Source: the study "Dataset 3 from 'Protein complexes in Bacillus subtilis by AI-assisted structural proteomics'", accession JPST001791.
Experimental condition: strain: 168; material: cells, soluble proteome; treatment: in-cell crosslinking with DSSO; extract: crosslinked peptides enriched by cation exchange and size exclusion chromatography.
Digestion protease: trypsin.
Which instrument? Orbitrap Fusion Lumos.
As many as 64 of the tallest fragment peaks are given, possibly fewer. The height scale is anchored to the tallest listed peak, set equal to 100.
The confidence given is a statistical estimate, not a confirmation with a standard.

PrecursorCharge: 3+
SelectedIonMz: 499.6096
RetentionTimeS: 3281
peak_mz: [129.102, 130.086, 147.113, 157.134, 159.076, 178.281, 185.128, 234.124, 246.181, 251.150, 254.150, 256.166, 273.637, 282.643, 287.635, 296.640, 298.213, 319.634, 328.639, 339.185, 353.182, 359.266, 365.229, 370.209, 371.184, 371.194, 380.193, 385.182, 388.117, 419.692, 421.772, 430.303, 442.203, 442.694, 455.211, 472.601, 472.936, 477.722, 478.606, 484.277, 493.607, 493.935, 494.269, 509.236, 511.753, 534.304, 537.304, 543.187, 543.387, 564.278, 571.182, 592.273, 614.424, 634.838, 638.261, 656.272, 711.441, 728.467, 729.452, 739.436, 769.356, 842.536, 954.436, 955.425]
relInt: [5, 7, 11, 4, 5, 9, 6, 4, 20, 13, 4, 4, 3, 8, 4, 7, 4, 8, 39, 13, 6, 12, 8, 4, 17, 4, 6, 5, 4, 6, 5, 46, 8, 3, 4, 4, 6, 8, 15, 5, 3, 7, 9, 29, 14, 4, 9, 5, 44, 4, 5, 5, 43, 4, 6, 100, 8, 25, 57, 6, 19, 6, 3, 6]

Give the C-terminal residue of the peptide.
Lysine (K).

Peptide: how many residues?
Residues: 13.

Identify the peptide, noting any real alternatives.
IHEEM[Oxidation]INALAIVK, 99%

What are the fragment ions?
y1-H2O+ (129.102); y1-NH3+ (130.086); y1+ (147.113); int(AL-CO) (157.134); int(AL) (185.128); y2+ (246.181); b2+ (251.150); int(ALA) (256.166); int(LAI) (298.213); b5-H2O++ (319.634); b5++ (328.639); y3+ (359.266); int(NALA) (370.209); b3+ (380.193); b6++ (385.182); y4+ (430.303); b7++ (442.203); b8++ (477.722); prec-H2O+++ (493.607); prec-NH3+++ (493.935); prec-NH3+++ iso1 (494.269); b4+ (509.236); int(HEEM[Oxidation]) (543.187); y5+ (543.387); b5-CH4SO+ (592.273); y6+ (614.424); b5-H2O+ (638.261); b5+ (656.272); y7-NH3+ (711.441); y7+ (728.467); b6+ (769.356); b8+ (954.436)

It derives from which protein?
Aspartate ammonia-lyase (ansB, P26899), residues 44 to 56.

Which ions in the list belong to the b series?
b2, b3, b4, b5, b6, b7 and b8.